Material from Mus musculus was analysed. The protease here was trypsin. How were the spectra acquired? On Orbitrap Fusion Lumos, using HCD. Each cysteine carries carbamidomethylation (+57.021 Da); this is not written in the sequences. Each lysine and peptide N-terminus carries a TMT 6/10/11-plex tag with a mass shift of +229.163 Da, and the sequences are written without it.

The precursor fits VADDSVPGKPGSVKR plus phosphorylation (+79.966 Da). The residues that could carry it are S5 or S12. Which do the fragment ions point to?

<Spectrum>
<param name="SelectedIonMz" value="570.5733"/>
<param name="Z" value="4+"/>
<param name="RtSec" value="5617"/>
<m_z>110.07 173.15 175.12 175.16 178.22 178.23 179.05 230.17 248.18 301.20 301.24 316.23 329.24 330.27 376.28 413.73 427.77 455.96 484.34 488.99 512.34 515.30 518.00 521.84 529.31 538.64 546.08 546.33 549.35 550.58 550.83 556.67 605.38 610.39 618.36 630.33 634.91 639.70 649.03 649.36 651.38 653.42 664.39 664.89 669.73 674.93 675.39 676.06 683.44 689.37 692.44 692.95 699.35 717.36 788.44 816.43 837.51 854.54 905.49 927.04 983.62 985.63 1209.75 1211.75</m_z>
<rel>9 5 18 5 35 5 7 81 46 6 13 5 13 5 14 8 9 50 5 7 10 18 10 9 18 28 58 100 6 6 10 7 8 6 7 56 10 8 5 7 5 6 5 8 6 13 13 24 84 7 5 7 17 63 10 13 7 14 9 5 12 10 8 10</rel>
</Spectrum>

A fit to b9^2+ at 664.39, b5 at 717.36 and b6 at 816.43 is obtained with S12 and not with S5. Answer: S12 (VADDSVPGKPGS[Phospho]VKR).

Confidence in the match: 99%
Assigned peaks: y1 175.12, tag ion 230.17, a1 301.24, y3^2+ 316.23, b1 329.24, y6-H3PO4^2+ 427.77, internal PGK 512.34, b3 515.30, precursor-H3PO4^4+ 546.08, precursor-H3PO4^4+ 13C 546.33, b4 630.33, y8-H3PO4^2+ 634.91, b9^2+ 664.39, b9^2+ 13C 664.89, y8-NH3^2+ 675.39, y9-H3PO4^2+ 683.44, a5 689.37, b5-H2O 699.35, b5 717.36, a6 788.44, b6 816.43, y6-H3PO4 854.54, y14-H3PO4^2+ 927.04